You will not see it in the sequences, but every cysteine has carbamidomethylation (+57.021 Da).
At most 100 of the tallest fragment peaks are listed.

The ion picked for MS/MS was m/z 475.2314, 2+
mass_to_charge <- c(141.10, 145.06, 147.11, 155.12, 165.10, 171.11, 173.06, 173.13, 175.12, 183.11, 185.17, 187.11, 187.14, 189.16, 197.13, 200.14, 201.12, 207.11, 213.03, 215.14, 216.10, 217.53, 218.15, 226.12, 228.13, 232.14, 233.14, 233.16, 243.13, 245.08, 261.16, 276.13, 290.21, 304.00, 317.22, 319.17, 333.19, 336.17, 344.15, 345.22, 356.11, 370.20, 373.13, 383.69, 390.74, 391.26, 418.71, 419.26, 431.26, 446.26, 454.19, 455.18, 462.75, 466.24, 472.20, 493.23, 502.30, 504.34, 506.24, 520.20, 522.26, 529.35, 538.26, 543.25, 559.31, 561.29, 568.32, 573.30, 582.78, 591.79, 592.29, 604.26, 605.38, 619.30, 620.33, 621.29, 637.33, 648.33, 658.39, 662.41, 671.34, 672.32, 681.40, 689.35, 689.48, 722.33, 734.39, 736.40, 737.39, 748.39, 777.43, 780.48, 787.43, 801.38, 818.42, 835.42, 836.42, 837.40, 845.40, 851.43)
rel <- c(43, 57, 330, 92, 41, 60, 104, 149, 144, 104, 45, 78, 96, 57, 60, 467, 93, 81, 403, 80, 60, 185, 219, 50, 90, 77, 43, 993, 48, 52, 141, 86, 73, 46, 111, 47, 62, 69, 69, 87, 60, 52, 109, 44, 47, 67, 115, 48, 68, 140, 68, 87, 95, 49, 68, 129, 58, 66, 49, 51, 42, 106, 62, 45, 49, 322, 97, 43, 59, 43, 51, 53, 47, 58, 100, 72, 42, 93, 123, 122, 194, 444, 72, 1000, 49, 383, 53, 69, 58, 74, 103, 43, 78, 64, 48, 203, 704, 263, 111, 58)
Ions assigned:
y1	147.11
a2	200.14
b2	228.13
y2	333.19
y3	493.23
y4-17	604.26
y4	621.29
y5	722.33
y6	835.42
Peptide call: NLTQCWK
Confidence: fairly confident, 90%
Formula: C41H64N12O12S; Error: -0.5 ppm; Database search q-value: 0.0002; Order not fixed by the main ion series: none
Probably co-isolated: LGVLHVGQK, 2+, precursor 475.79. Ions: b2 171.11, y4 431.26, y5 568.32, y6 681.40, y7 780.48

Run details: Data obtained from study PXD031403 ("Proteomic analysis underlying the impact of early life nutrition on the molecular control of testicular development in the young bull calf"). The sample was sourced from Bos taurus. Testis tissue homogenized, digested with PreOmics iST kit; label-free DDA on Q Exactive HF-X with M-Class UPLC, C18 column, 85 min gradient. Experimental condition: material: testes parenchyma. Enzymatic digestion was performed using trypsin. Which fragmentation method? HCD.